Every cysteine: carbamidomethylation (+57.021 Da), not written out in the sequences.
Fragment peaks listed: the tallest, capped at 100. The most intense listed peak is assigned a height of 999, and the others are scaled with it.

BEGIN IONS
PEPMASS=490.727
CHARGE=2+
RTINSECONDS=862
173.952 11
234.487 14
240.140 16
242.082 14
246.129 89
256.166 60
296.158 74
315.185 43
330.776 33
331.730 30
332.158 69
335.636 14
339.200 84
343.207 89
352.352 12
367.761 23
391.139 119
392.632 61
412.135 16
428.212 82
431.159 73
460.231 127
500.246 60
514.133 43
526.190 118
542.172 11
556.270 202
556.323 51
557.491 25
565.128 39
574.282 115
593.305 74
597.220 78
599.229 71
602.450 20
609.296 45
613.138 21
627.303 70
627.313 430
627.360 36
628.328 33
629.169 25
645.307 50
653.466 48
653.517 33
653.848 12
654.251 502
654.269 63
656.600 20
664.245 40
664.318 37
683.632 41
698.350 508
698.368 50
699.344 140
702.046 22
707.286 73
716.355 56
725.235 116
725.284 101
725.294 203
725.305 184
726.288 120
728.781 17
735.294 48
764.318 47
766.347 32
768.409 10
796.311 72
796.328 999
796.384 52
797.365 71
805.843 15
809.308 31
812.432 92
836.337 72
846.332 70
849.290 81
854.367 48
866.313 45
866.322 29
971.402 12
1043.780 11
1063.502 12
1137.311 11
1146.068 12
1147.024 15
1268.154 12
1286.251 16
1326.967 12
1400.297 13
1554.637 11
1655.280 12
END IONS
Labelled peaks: 526.190 = y4, 597.220 = y5 +A, 654.251 = y6 +G, 725.284 = y7 +A, 796.328 = y8 +A, 256.166 = b3 +ALA, 428.212 = y4-H3PO4, 556.270 = y6-H3PO4, 627.313 = y7-H3PO4, 707.286 = y7-H2O, 698.350 = y8-H3PO4
Likeliest peptide: ALAAGADS[Phospho]PK, probability 0.99
Theoretical neutral mass: 979.4376 Da | Source protein: TBC1 domain family member 10B (TBC1D10B, Q4KMP7) | Protein's organism: Homo sapiens | Precursor neutral mass: 979.439 Da

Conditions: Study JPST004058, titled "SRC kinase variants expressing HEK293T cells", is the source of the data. Organism of origin: Homo sapiens. Sample details: strain: HEK293T; material: cell lysate; extract: TiO2 phosphopeptide enrichment. Protein digestion was performed with trypsin.